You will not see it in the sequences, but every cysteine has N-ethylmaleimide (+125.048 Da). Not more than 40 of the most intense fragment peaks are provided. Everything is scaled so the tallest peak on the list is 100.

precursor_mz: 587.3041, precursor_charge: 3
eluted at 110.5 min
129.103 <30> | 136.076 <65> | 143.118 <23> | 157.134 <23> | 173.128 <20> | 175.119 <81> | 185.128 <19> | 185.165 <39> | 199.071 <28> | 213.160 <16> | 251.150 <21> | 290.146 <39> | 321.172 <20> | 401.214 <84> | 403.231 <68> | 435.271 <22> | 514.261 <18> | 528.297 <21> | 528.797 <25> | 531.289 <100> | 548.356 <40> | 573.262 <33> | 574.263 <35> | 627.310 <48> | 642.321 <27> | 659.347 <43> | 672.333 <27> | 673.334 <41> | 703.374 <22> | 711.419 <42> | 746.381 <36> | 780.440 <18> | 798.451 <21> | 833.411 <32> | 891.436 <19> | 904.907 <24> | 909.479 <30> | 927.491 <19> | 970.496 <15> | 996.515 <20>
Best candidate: ALIHLYSESSQQIDR - firm, 99%
Modifications: none; Residues the ladder does not order: A1-L2, I3-H4
Explained peaks: 531.289 [y4], 175.119 [y1], 403.231 [y3], 136.076 [immonium Y], 659.347 [y5], 711.419 [b6], 548.356 [b5], 290.146 [y2], 746.381 [y6], 833.411 [y7], 909.479 [b8-H2O], 642.321 [y5-NH3], 157.134 [a2], 435.271 [b4], 798.451 [b7], 251.150 [internal-IH], 996.515 [b9-H2O], 321.172 [y5-H2O 2+], 927.491 [b8], 185.128 [b2], 514.261 [y4-NH3], 780.440 [b7-H2O]

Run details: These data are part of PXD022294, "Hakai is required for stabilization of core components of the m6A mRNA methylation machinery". The biological source of the sample is Drosophila melanogaster. Conditions of this sample: strain: S2R+; material: cells; genotype: control knockdown (lacZ dsRNA). The peptides come from proteins digested with trypsin. Peptides were fragmented with HCD and the spectra were recorded on Q Exactive Plus.